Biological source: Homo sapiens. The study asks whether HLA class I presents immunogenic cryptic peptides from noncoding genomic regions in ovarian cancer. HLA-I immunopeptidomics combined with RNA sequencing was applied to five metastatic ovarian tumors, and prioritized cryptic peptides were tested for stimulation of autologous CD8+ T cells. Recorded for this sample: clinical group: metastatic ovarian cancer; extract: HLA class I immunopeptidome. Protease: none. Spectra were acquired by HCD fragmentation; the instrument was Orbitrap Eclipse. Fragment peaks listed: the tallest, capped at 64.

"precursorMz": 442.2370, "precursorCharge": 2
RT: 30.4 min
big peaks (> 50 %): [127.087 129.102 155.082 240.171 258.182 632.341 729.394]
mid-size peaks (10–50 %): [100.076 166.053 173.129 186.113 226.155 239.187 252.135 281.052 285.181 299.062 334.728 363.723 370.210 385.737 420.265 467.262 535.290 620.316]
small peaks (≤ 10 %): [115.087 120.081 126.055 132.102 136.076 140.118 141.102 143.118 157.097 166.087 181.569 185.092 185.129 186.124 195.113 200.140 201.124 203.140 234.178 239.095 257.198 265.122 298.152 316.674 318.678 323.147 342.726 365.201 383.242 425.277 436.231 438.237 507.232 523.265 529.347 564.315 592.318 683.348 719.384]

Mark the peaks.
166.09 y1 | 438.24 y4 | 535.29 y5 | 632.34 y6 | 316.67 y6²⁺ | 729.39 y7 | 365.20 y7²⁺ | 155.08 b2 | 252.14 b3 | 127.09 a2 | 370.21 int. PSGK | 467.26 int. PPSGK | 564.32 int. PPPSGK | 120.08 immonium F

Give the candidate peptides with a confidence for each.
GPPPPSGKF [fairly high, 90%] or GPPPPGFKS [very low, 5%]
The evidence is split between these peptides.

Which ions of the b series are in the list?
b2 and b3.

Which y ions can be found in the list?
y1, y4, y5, y6 and y7.